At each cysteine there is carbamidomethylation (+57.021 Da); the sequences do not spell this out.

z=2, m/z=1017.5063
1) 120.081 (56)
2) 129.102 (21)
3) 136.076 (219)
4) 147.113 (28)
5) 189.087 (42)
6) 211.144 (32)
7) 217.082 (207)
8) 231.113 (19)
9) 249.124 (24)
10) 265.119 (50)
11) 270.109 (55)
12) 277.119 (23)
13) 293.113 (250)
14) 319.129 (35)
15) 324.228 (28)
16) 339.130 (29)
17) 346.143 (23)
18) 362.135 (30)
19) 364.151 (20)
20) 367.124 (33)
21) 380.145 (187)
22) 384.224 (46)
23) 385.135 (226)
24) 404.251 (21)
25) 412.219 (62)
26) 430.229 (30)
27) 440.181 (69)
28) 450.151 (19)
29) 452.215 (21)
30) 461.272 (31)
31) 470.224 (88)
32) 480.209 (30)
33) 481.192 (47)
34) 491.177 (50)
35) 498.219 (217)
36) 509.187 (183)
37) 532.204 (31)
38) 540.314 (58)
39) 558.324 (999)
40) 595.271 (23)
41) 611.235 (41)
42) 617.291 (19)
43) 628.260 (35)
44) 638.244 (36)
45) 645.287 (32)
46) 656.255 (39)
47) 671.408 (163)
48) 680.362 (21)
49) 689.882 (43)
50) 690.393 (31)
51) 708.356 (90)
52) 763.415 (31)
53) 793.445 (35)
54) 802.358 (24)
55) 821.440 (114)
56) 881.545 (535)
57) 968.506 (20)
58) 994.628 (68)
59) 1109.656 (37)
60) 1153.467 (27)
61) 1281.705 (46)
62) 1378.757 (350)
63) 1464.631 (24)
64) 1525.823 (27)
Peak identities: [(147.113, "y1 +K"), (404.251, "y4 +SGL"), (461.272, "y5 +G"), (558.324, "y6 +P"), (671.408, "y7 +I"), (881.545, "y9 +PI"), (994.628, "y10 +I"), (1109.656, "y11 +D"), (1281.705, "y13 +GD"), (1378.757, "y14 +P"), (689.882, "y14++"), (1525.823, "y15 +F"), (763.415, "y15++"), (217.082, "b2 +SE"), (380.145, "b3 +Y"), (509.187, "b4 +E"), (656.255, "b5 +F"), (1153.467, "b10"), (129.102, "y1-H2O"), (540.314, "y6-H2O"), (362.135, "b3-H2O"), (491.177, "b4-H2O"), (638.244, "b5-H2O"), (189.087, "a2"), (481.192, "a4"), (628.260, "a5"), (211.144, "int IP"), (249.124, "int EF-CO"), (265.119, "int EY-CO"), (270.109, "int PGD"), (277.119, "int EF"), (293.113, "int EY"), (324.228, "int IPI"), (385.135, "int PGDD"), (412.219, "int PGSGL"), (440.181, "int YEF"), (498.219, "int PGDDI"), (595.271, "int PGDDIP"), (120.081, "F immonium"), (136.076, "Y immonium")]
Best match: SEYEFPGDDIPIIPGSGLK
Posterior probability: 99%
Other candidates: none close
Modifications: none | Intensity explained: 84%

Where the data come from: Protein cleavage by trypsin. The spectra come from Orbitrap Exploris 480, and fragmentation was by HCD.